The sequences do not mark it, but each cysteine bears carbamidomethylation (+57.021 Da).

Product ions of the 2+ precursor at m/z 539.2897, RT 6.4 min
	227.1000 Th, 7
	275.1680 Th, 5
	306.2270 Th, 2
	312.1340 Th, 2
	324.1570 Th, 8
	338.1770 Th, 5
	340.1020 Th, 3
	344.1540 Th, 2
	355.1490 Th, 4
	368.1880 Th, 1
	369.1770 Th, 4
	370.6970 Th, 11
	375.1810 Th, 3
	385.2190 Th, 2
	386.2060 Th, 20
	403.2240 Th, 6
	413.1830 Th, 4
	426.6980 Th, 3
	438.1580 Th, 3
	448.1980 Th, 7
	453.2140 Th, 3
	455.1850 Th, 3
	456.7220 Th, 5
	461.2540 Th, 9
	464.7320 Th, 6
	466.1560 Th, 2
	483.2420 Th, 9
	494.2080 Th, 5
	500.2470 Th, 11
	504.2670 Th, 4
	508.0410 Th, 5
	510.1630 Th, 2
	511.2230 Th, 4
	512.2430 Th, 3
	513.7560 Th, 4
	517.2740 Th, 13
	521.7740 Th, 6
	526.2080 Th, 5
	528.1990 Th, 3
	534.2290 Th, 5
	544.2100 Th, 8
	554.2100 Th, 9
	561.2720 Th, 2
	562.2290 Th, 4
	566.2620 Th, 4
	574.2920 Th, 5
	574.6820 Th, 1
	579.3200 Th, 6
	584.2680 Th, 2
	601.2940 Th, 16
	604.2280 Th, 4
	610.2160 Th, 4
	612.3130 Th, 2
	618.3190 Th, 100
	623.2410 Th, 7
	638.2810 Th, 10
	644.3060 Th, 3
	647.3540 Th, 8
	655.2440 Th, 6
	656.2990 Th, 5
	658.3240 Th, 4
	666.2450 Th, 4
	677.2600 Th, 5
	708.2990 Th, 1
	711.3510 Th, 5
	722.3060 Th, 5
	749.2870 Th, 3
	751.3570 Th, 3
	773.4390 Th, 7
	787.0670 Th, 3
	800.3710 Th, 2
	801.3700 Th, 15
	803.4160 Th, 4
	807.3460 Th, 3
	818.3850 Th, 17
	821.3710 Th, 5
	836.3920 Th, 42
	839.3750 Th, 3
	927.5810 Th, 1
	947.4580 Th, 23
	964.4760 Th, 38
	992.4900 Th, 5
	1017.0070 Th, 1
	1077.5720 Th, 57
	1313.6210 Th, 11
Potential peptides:
1. LKW(+31.99)TNQQK	high
PTMs: dioxidation on W3 | Chemical formula: C47H76N14O15 | Theoretical neutral mass: 1076.5615 Da | Error: +3.1 ppm | Bond coverage: 6 of 7 | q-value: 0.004 | Source protein: Complement factor H-related protein 2 (CFHR2, P36980) | Residues: 221-228 | Measured neutral mass: 1076.565 Da
Marked peaks:
  275.1680 y2
  338.1770 b5^2
  344.1540 int TNQ
  385.2190 y3-18
  386.2060 y3-17
  403.2240 y3
  500.2470 y4-17
  517.2740 y4
  562.2290 int W(+31.99)TNQ
  601.2940 y5-17
  618.3190 y5
  658.3240 b5-17
  803.4160 b6
  818.3850 y6-18
  836.3920 y6
  947.4580 y7-17
  964.4760 y7
  1077.5720 precursor

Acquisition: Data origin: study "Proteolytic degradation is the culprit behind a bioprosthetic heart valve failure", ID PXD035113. Sample origin: Homo sapiens. Digested with trypsin. Acquired on maXis.